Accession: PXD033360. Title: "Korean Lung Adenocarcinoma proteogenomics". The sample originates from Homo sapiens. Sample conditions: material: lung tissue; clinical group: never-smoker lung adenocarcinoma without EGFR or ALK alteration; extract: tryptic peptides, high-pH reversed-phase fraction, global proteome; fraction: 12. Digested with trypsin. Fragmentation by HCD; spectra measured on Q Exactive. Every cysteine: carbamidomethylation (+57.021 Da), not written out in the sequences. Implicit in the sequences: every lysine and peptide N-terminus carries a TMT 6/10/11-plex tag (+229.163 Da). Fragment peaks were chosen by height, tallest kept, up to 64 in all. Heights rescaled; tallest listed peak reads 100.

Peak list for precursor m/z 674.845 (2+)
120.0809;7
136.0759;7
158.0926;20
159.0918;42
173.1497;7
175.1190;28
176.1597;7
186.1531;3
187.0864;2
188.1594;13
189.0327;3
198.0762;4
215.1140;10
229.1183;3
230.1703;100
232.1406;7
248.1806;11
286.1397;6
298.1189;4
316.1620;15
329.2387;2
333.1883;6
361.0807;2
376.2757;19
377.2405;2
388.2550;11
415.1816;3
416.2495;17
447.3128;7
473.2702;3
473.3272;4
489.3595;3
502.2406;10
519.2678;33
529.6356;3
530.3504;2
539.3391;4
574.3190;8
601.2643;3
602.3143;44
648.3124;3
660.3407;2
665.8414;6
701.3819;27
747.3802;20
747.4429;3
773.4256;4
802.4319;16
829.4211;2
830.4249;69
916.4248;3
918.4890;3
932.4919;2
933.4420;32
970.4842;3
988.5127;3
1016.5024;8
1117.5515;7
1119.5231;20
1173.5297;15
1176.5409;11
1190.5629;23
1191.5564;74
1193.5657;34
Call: WGEVEWTGR
Confidence in the match: firm
Next best: none
Mods: only the fixed ones
Elemental formula: C59[13C]4H90N15[15N]O17
Calculated mass: 1347.6774 Da
Backbone bonds with an ion: 8 of 8
Protein match: Calpain-2 catalytic subunit (CAPN2, P17655)
Protein positions: 288-296
Neutral mass: 1347.675 Da
Peptide ends: one end was not made by the enzyme
Residues whose order the peaks leave open: none
Fragment annotation: 158.0926 y(1)-NH3, 159.0918 immonium W, 175.1190 y(1), 215.1140 y(2)-NH3, 229.1183 EV internal, 230.1703 intact tag, 232.1406 y(2), 286.1397 GEV internal, 316.1620 y(3)-NH3, 333.1883 y(3), 388.2550 a(1), 415.1816 GEVE internal, 416.2495 b(1), 473.2702 b(2), 502.2406 y(4)-NH3, 519.2678 y(4), 574.3190 a(3), 602.3143 b(3), 648.3124 y(5), 665.8414 precursor-H2O^2, 701.3819 b(4), 747.3802 y(6), 802.4319 a(5), 830.4249 b(5), 916.4248 y(8)-NH3, 933.4420 y(8), 988.5127 a(6), 1016.5024 b(6), 1117.5515 b(7)